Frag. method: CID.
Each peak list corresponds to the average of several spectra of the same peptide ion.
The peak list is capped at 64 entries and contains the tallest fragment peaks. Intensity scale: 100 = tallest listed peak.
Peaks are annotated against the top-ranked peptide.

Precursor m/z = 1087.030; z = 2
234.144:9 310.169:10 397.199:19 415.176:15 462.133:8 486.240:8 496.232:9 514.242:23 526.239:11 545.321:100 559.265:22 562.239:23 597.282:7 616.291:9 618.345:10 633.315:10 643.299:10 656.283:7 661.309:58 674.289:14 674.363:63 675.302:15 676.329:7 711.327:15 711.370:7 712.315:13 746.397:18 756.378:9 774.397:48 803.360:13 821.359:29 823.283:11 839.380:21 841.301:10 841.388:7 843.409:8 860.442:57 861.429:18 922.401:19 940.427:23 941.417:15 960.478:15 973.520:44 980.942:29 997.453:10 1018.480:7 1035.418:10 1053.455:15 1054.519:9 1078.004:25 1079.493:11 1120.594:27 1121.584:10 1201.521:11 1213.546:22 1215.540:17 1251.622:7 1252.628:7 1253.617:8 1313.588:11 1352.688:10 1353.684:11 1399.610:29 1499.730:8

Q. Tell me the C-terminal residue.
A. The residue is lysine (K).

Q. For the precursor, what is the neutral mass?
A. The calculation (m/z − 1.00728) × 2 returns 2172.045 Da.

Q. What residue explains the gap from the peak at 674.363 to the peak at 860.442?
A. Between the peaks lies a gap of 186.079, matching tryptophan (W), for which the residue mass is 186.079.

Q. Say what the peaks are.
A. 234.14 y2 | 545.32 y5 | 559.27 b6 | 656.28 b7-H2O | 674.29 b7 | 674.36 y6 | 803.36 b8-H2O | 821.36 b8 | 843.41 y7-NH3 | 860.44 y7 | 922.40 b9 | 973.52 y8 | 980.94 y17 2+ | 1035.42 b10-H2O | 1053.46 b10 | 1078.00 prec-H2O 2+ | 1120.59 y9 | 1121.58 y9 isotope | 1251.62 y10 | 1252.63 y10 isotope | 1253.62 y10 2nd isotope | 1313.59 b12 | 1352.69 y11 | 1353.68 y11 isotope | 1499.73 y12

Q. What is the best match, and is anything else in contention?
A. LVSGSDDFTMFLWEPTISK (almost certain)

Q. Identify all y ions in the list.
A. y2, y5, y6, y7, y8, y9, y10, y11, y12 and y17.

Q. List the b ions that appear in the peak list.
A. b6, b7, b8, b9, b10 and b12.

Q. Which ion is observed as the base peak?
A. What appears at m/z 545.321 is y5, namely the last 5 residues (PTISK), charge 1+.

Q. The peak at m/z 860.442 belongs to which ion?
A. The peak at m/z 860.442 belongs to y7, i.e. the last 7 residues (WEPTISK), charge 1+.